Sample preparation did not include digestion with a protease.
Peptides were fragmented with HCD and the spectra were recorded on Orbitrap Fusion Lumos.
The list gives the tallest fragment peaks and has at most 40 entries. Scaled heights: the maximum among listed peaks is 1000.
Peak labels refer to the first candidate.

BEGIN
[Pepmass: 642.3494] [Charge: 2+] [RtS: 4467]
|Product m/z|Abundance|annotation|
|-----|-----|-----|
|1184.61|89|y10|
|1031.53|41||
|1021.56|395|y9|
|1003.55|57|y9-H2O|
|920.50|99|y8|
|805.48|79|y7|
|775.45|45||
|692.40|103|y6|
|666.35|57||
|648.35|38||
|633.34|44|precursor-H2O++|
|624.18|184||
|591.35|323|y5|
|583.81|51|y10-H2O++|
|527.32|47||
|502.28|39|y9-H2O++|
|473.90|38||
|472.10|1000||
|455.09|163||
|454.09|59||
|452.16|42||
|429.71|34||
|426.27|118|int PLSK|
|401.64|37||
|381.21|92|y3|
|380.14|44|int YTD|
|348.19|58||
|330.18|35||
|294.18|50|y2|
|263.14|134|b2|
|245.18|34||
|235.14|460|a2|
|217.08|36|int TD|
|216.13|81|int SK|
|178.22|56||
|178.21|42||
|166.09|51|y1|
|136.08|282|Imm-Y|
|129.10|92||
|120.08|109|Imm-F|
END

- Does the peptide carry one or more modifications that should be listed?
  No, there is none to report.

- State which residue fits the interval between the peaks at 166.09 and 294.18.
  Observed difference: 128.09. Matching residue: lysine (K). Residue mass: 128.09.

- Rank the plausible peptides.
  VYTDLTPLSKF, high

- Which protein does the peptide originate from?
  Endoribonuclease Dicer (DICER1, Q9UPY3), residues 950 to 960.

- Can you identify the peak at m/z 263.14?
  At m/z 263.14: b2, corresponding to the first 2 residues (VY), charge 1+.

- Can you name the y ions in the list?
  y1, y2, y3, y5, y6, y7, y8, y9 and y10.